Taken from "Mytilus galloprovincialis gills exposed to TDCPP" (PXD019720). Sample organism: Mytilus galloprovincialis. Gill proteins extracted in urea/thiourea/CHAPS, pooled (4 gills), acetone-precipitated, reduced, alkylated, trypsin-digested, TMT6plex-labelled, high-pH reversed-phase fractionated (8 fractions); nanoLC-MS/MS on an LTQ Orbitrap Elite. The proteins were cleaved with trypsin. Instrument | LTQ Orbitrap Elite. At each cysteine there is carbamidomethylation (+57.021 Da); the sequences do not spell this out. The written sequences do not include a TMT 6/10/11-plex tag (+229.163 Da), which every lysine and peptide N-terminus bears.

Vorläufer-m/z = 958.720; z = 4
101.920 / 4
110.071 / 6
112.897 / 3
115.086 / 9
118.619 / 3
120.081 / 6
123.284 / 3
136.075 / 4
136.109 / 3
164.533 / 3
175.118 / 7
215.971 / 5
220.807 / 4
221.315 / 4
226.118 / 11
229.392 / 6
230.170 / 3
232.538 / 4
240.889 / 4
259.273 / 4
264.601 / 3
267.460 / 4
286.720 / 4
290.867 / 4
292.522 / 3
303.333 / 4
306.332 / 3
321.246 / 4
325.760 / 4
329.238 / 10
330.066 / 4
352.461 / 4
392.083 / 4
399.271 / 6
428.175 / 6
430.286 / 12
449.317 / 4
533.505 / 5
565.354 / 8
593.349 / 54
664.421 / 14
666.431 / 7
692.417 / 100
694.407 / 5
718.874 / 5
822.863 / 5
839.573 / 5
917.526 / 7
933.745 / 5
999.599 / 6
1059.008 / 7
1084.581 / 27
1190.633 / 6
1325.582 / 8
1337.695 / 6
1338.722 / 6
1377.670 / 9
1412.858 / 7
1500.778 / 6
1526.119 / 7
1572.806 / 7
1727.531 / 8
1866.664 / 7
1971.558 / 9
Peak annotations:
175.118 → y1 +R
1084.581 → y9
329.238 → b1 +V
430.286 → b2 +T
593.349 → b3 +Y
692.417 → b4 +V
917.526 → b6 +PQ
1377.670 → b10
1337.695 → y11-NH3
565.354 → a3
664.421 → a4
226.118 → int. PQ
428.175 → int. PQSD
120.081 → F immonium
136.075 → Y immonium
230.170 → whole tag
ID: VTYVPQSDEEFDDSCVTYLNRPNITGWQIR (highly likely, 90%)
Chemical formula: C166[13C]4H256N43[15N]O55S | Calculated mass: 3830.8413 Da | Explained intensity: 54% | Backbone bonds with an ion: 8 of 29 | Protein match: Cytochrome c oxidase subunit 5A, mitochondrial (MGAL_10B070597, A0A8B6C1B9) | Residues: 99-128 | Neutral mass: 3830.851 Da | Termini: one end was not made by the enzyme